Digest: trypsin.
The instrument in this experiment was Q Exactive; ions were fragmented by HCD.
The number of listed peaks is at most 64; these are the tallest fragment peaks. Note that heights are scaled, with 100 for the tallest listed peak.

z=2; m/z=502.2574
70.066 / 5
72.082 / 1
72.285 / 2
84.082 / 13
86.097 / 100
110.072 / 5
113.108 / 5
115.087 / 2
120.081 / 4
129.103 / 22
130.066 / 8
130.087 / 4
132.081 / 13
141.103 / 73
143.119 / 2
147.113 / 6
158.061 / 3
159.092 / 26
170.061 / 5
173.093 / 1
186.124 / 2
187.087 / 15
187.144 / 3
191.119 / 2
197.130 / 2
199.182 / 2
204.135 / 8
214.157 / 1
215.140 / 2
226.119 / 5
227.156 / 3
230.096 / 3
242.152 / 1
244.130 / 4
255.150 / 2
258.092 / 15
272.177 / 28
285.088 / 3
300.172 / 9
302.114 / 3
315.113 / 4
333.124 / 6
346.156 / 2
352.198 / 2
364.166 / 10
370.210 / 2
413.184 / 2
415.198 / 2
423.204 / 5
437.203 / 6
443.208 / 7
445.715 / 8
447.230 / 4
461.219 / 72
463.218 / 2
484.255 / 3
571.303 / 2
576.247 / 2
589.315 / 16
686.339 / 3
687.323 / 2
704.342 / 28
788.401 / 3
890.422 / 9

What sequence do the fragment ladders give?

The precursor at m/z 502.2574 with charge 2+ has a neutral mass of 1002.500 Da.

y ladder as read from the C-terminus, with water plus a proton (19.018) as the base:
y1 147.113: +128.095 = K
y2 204.135: +57.022 = G
y3 364.166: +160.031 = C(+57.02)
y4 461.219: +97.053 = P
y5 589.315: +128.096 = K
y6 704.342: +115.027 = D
y7 890.422: +186.080 = W
End of the y ladder to MH+: 113.09 = L/I

b series, read from the N-terminus, starting from a proton (1.007):
b2 300.172: +299.165 = possibly L/I + W (order not shown)
b3 415.198: +115.026 = D

The match is the peptide LWDKPC[Carbamidomethyl]GK. Its calculated mass is 1002.496 Da. The masses do not tell L from I, so that choice is not read from the ladders.

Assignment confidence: 99%
Ion assignments: 70.07 = imm. P, 84.08 = imm. K-NH3, 86.10 = imm. L/I, 129.10 = y1-H2O, 130.09 = y1-NH3, 147.11 = y1, 159.09 = imm. W, 186.12 = y2-H2O, 204.14 = y2, 230.10 = int. PC[Carbamidomethyl]-CO, 244.13 = int. DK, 258.09 = int. PC[Carbamidomethyl], 272.18 = a2, 300.17 = b2, 302.11 = int. WD, 315.11 = int. PC[Carbamidomethyl]G, 346.16 = y3-H2O, 364.17 = y3, 415.20 = b3, 437.20 = y7-NH3²⁺, 443.21 = y4-H2O, 445.72 = y7²⁺, 461.22 = y4, 589.32 = y5, 704.34 = y6, 890.42 = y7